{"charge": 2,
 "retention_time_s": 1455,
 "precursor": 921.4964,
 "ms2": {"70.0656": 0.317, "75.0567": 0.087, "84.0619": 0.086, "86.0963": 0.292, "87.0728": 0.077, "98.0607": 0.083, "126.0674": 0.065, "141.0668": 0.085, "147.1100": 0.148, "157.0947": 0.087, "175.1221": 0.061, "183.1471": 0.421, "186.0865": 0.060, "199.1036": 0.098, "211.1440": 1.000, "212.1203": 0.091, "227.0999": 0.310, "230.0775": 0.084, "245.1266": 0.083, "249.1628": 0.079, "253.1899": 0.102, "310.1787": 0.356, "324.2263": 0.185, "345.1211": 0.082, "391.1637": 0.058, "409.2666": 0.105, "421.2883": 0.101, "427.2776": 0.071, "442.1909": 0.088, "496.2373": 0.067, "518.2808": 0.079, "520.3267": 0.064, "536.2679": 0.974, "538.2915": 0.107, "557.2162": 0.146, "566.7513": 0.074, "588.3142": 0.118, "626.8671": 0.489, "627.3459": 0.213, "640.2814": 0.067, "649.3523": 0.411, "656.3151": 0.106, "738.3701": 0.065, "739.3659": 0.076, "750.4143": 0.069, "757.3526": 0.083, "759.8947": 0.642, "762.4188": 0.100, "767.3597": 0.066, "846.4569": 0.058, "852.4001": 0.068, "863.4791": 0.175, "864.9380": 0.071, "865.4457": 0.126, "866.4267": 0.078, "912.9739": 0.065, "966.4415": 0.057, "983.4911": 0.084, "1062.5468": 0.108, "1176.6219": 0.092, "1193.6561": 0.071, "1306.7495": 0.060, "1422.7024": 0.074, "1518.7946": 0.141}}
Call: IPLPTENDVTILPEYK 99%
Calculated monoisotopic mass: 1840.9822 Da; Protein match: EF-hand domain-containing protein 1 (LOC551814, A0A7M7MPM3); Position in protein: 362-377; Precursor neutral mass: 1840.978 Da
Peak annotations: 147.1100 [y1], 310.1787 [y2], 536.2679 [y4], 649.3523 [y5], 762.4188 [y6], 863.4791 [y7], 1518.7946 [y13], 759.8947 [y13 2+], 864.9380 [y15 2+], 211.1440 [b2], 324.2263 [b3], 421.2883 [b4], 1193.6561 [b11], 1306.7495 [b12], 518.2808 [y4-H2O], 846.4569 [y7-NH3], 1062.5468 [b10-H2O], 1176.6219 [b11-NH3], 183.1471 [a2], 912.9739 [p-NH3 2+], 199.1036 [int. PT], 227.0999 [int. PE], 230.0775 [int. ND], 442.1909 [int. PTEN], 538.2915 [int. PLPTE], 557.2162 [int. PTEND], 70.0656 [P immonium], 86.0963 [L/I immonium], 865.4457 [y15 2+ isotope]

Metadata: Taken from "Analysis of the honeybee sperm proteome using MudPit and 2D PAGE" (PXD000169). The sample comes from Apis mellifera. The peptides come from proteins digested with trypsin.